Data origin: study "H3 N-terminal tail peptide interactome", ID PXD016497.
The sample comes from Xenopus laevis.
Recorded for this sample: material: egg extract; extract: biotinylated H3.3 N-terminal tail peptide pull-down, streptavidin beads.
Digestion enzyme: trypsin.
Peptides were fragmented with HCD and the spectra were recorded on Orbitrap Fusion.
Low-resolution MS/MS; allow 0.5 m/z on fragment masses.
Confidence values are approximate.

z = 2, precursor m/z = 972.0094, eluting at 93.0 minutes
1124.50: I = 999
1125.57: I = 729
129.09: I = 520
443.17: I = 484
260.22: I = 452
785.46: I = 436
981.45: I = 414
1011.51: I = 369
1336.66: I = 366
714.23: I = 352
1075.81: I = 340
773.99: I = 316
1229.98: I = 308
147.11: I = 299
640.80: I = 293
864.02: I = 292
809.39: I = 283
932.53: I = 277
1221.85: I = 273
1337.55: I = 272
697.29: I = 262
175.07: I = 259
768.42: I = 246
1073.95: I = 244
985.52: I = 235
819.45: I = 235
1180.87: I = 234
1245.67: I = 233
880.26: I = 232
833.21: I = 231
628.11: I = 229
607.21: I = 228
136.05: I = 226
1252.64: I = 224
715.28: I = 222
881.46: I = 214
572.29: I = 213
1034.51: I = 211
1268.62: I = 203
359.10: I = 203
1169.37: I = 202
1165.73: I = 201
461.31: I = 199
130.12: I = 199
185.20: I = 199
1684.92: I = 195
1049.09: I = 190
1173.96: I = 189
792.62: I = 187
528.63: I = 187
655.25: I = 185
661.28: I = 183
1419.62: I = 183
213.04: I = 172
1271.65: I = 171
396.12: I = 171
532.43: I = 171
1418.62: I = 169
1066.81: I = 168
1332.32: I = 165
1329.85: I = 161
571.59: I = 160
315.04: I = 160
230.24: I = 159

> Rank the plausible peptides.
1. (+42.01)-ASERLDAPELPDFTVLK, high, 99%

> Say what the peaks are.
129.09 y1-H2O; 147.11 y1; 260.22 y2; 697.29 b6-NH3; 714.23 b6; 768.42 b7-NH3; 785.46 b7; 819.45 y7; 932.53 y8; 1011.51 b9; 1124.50 b10; 1125.57 b10 M+1; 1336.66 b12; 1337.55 b12 M+1

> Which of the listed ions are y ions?
y1, y2, y7 and y8.